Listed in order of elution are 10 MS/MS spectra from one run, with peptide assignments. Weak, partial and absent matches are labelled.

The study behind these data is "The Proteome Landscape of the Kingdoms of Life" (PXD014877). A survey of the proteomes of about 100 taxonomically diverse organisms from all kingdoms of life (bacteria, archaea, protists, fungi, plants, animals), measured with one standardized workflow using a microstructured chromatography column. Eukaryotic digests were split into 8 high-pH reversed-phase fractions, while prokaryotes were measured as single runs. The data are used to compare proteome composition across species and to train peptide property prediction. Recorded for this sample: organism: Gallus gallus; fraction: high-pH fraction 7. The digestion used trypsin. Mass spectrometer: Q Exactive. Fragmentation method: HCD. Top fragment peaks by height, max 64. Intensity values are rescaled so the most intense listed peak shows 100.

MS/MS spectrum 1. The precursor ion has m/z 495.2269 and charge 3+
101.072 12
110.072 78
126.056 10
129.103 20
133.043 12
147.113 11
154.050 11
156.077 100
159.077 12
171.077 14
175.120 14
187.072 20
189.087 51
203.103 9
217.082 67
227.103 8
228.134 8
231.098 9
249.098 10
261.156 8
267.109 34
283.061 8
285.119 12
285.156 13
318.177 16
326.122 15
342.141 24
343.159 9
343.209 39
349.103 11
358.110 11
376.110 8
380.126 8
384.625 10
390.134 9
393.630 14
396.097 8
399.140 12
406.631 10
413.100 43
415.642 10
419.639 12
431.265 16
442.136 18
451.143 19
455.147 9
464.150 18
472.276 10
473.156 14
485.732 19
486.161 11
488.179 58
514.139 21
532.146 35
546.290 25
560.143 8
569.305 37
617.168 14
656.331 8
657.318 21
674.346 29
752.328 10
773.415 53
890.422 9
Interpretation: TEIHEGSC[Carbamidomethyl]PEPAR with an M+1 precursor 45%
Marked peaks: 175.120 is y(1), 343.209 is y(3), 569.305 is y(5), 285.156 is y(5)^2, 231.098 is b(2), 203.103 is a(2), 110.072 is immonium H, 133.043 is immonium C(cam)

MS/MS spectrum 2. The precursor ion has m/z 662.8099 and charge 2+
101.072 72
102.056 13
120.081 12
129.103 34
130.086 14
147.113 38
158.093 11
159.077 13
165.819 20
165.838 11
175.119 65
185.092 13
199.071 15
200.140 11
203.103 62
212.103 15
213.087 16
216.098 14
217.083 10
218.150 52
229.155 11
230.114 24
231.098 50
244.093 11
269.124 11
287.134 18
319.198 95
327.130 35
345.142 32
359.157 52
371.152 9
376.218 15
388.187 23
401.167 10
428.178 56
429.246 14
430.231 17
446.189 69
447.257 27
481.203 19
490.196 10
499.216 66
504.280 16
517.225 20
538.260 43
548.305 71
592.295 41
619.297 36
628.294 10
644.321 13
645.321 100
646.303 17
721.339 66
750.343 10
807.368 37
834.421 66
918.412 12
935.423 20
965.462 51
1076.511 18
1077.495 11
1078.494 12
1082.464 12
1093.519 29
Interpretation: TEQMLESESAAK with an M+1 precursor 99%
Intensity explained: 41%
Marked peaks: 147.113 is y(1), 218.150 is y(2), 376.218 is y(4), 592.295 is y(6), 721.339 is y(7), 834.421 is y(8), 965.462 is y(9), 1093.519 is y(10), 231.098 is b(2), 359.157 is b(3), 490.196 is b(4), 129.103 is y(1)-18, 130.086 is y(1)-17, 200.140 is y(2)-18, 538.260 is y(10)-18^2, 213.087 is b(2)-18, 203.103 is a(2), 212.103 is int SAA-18, 230.114 is int SAA, 101.072 is immonium Q, 102.056 is immonium E

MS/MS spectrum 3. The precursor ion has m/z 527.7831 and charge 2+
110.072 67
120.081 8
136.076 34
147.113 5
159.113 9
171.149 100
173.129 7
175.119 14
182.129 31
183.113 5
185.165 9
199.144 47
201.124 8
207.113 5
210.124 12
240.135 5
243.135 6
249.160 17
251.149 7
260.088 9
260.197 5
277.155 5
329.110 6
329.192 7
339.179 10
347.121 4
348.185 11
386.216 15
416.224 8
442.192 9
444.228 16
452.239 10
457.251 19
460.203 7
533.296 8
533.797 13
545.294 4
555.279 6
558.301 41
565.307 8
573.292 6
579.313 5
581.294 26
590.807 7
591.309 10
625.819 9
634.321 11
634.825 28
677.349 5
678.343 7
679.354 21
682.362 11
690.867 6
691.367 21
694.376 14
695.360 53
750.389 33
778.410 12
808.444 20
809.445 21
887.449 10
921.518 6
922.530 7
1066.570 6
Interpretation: YLAQFGDIK 70%; else YLAM[Oxidation]SIVNK 5%
More than one peptide fits the precursor and some of the fragments.
Marked peaks for the first candidate: 147.113 is y(1), 260.197 is y(2), 579.313 is y(5), 778.410 is y(7), 277.155 is b(2), 249.160 is a(2), 120.081 is immonium F, 136.076 is immonium Y

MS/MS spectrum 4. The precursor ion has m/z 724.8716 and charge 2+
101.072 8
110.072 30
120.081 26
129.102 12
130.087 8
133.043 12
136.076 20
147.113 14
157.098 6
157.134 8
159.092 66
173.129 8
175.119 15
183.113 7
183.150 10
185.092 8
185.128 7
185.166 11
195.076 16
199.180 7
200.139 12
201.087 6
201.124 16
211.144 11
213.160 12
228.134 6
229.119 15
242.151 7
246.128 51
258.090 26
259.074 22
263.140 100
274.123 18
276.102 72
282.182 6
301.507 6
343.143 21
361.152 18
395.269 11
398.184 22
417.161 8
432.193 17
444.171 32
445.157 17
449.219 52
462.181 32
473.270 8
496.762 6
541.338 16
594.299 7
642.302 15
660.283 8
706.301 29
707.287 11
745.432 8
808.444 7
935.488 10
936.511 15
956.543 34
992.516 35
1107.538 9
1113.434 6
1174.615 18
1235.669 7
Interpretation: C[Carbamidomethyl]ISMPVDISGIQK with an M+1 precursor 55%
Marked peaks: 147.113 is y(1), 956.543 is y(9), 1174.615 is y(11), 274.123 is b(2), 361.152 is b(3), 129.102 is y(1)-18, 130.087 is y(1)-17, 343.143 is b(3)-18, 133.043 is a(1), 246.128 is a(2), 101.072 is immonium Q

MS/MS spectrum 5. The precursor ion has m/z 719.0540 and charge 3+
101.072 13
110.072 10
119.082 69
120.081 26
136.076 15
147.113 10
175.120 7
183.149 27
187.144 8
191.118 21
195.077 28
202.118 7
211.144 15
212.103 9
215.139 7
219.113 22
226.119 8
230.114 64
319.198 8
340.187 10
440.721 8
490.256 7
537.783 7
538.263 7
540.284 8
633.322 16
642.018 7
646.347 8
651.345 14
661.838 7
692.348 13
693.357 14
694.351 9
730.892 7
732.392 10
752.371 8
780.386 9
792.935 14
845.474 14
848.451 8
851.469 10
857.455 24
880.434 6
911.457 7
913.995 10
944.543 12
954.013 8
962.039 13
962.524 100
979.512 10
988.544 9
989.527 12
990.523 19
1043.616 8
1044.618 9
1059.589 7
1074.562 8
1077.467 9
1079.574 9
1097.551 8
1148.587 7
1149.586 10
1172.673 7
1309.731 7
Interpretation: TQPIEFGAHQ[Deamidated]VVLVANETAK with an M+2 precursor 80%; else TQPIEFGAHQVVLVANETAK with an M+3 precursor 10%
The 1 Da shift has two readings: isotope or deamidation.
Marked peaks for the first candidate: 147.113 is y(1), 319.198 is y(3), 633.322 is y(6), 732.392 is y(7), 845.474 is y(8), 944.543 is y(9), 1043.616 is y(10), 1172.673 is y(11), 1309.731 is y(12), 792.935 is y(15)^2, 857.455 is y(16)^2, 913.995 is y(17)^2, 962.524 is y(18)^2, 642.018 is y(18)^3, 230.114 is b(2), 646.347 is y(12)-18^2, 848.451 is y(16)-18^2, 954.013 is y(18)-17^2, 212.103 is b(2)-18, 202.118 is a(2), 183.149 is int PI-28, 211.144 is int PI, 226.119 is int QP, 340.187 is int PIE, 101.072 is immonium Q, 110.072 is immonium H, 120.081 is immonium F, 1044.618 is y(10) M+1

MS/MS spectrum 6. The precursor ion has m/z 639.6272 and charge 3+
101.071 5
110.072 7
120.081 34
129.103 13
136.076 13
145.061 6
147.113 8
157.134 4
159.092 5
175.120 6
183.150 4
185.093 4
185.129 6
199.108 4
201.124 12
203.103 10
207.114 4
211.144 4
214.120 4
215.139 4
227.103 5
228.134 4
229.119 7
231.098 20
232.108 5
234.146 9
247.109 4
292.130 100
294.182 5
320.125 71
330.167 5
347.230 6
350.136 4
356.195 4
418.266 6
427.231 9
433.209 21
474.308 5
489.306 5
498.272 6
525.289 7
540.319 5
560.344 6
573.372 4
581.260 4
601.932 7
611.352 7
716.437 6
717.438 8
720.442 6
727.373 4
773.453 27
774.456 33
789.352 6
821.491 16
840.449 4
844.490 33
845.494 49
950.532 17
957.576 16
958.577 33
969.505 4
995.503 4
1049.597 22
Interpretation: unassigned

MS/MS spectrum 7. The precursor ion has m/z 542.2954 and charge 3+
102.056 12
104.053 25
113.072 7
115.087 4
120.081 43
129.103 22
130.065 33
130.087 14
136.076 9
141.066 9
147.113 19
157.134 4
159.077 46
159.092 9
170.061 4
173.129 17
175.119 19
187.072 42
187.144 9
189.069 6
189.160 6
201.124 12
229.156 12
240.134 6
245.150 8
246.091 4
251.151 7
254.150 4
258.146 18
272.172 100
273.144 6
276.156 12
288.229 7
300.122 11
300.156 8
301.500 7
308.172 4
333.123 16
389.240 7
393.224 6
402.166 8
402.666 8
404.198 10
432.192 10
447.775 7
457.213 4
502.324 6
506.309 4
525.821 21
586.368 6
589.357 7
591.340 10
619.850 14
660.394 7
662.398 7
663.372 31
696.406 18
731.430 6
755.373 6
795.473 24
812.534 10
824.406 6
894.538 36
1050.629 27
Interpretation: DAISGMGVVVH[Carbamidomethyl]IIEK 90%
Precursor mass error: -0.6 ppm; Intensity explained: 54%
Marked peaks: 147.113 is y(1), 276.156 is y(2), 389.240 is y(3), 502.324 is y(4), 696.406 is y(5), 795.473 is y(6), 894.538 is y(7), 447.775 is y(7)^2, 1050.629 is y(9), 525.821 is y(9)^2, 591.340 is y(10)^2, 619.850 is y(11)^2, 663.372 is y(12)^2, 187.072 is b(2), 300.156 is b(3), 129.103 is y(1)-18, 130.087 is y(1)-17, 258.146 is y(2)-18, 159.077 is a(2), 173.129 is int IS-28, 189.069 is int GM, 201.124 is int IS, 246.091 is int GMG, 308.172 is int H[Carbamidomethyl]I, 333.123 is int SGMG, 393.224 is int VVH[Carbamidomethyl], 506.309 is int VVH[Carbamidomethyl]I, 102.056 is immonium E, 104.053 is immonium M

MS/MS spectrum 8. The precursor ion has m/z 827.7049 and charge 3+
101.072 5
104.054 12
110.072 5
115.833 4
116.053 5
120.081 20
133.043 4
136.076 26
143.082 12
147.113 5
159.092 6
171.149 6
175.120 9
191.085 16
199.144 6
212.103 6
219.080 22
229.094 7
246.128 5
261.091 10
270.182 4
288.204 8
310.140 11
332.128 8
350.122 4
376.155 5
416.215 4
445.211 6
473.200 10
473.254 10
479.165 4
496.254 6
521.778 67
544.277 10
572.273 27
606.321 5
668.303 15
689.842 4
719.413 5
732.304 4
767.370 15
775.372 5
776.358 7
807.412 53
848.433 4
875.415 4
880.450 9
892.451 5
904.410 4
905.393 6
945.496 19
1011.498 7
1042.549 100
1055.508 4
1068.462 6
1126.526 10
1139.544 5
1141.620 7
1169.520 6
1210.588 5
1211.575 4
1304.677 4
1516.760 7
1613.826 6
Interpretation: SMMEAASC[Carbamidomethyl]PPDYVPPEIFHFR 99%
Precursor mass error: -1.4 ppm; Intensity explained: 66%
Marked peaks: 175.120 is y(1), 606.321 is y(4), 945.496 is y(7), 473.254 is y(7)^2, 1042.549 is y(8), 521.778 is y(8)^2, 1141.620 is y(9), 1304.677 is y(10), 1516.760 is y(12), 1613.826 is y(13), 807.412 is y(13)^2, 219.080 is b(2), 350.122 is b(3), 479.165 is b(4), 416.215 is y(6)-17^2, 191.085 is a(2), 143.082 is int AA, 261.091 is int ME, 310.140 is int PPD, 332.128 is int MEA, 572.273 is int PPDYV, 104.054 is immonium M, 110.072 is immonium H, 120.081 is immonium F, 133.043 is immonium C(cam), 136.076 is immonium Y

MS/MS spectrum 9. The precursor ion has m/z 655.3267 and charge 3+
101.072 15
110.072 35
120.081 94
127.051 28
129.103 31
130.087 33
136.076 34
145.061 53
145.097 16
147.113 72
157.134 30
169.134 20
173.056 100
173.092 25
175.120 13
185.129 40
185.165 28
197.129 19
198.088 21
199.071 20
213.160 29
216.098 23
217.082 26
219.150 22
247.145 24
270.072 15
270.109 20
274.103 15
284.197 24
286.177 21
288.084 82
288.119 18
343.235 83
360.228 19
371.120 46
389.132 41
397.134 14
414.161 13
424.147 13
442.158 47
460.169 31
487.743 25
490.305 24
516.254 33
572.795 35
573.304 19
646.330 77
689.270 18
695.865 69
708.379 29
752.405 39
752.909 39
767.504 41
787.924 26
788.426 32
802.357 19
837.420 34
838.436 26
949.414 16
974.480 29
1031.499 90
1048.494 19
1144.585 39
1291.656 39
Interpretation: DGDTAIVFLGHESMFPVK with an M+1 precursor 99%
Intensity explained: 85%
Marked peaks: 147.113 is y(1), 343.235 is y(3), 490.305 is y(4), 708.379 is y(6), 837.420 is y(7), 974.480 is y(8), 487.743 is y(8)^2, 1031.499 is y(9), 516.254 is y(9)^2, 1144.585 is y(10), 572.795 is y(10)^2, 1291.656 is y(11), 646.330 is y(11)^2, 695.865 is y(12)^2, 752.405 is y(13)^2, 787.924 is y(14)^2, 173.056 is b(2), 288.084 is b(3), 389.132 is b(4), 460.169 is b(5), 129.103 is y(1)-18, 130.087 is y(1)-17, 270.072 is b(3)-18, 371.120 is b(4)-18, 442.158 is b(5)-18, 145.061 is a(2), 145.097 is int TA-28, 157.134 is int AI-28, 169.134 is int PV-28, 173.092 is int TA, 185.129 is int AI, 185.165 is int IV-28, 197.129 is int PV, 199.071 is int DT-18, 213.160 is int IV, 217.082 is int DT, 219.150 is int VF-28, 247.145 is int VF, 270.109 is int DTA-18, 274.103 is int GDT, 284.197 is int AIV, 286.177 is int TAI, 288.119 is int DTA, 360.228 is int IVF, 110.072 is immonium H, 120.081 is immonium F, 752.909 is y(13)^2 M+1, 788.426 is y(14)^2 M+1

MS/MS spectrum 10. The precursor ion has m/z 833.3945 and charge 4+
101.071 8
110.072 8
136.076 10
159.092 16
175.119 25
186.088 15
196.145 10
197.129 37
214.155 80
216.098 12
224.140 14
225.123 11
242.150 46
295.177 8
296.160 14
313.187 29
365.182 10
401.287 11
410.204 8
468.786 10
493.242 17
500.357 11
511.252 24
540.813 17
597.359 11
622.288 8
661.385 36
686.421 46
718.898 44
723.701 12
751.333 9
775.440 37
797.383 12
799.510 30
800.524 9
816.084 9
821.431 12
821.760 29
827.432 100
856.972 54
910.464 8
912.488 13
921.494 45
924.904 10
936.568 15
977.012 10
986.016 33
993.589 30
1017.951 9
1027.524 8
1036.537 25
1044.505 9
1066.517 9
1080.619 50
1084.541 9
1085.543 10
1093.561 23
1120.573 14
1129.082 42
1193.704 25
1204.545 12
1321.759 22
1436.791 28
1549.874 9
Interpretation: TLSGHTEAISSVLWSDAEEIC[Carbamidomethyl]SASWDHTIK 60%
Marked peaks: 1044.505 is y(9), 1204.545 is y(10), 924.904 is y(16)^2, 1017.951 is y(17)^2, 797.383 is b(8), 910.464 is b(9), 1084.541 is b(11), 197.129 is b(2)-18, 1066.517 is b(11)-18, 110.072 is immonium H, 159.092 is immonium W, 1085.543 is b(11) M+1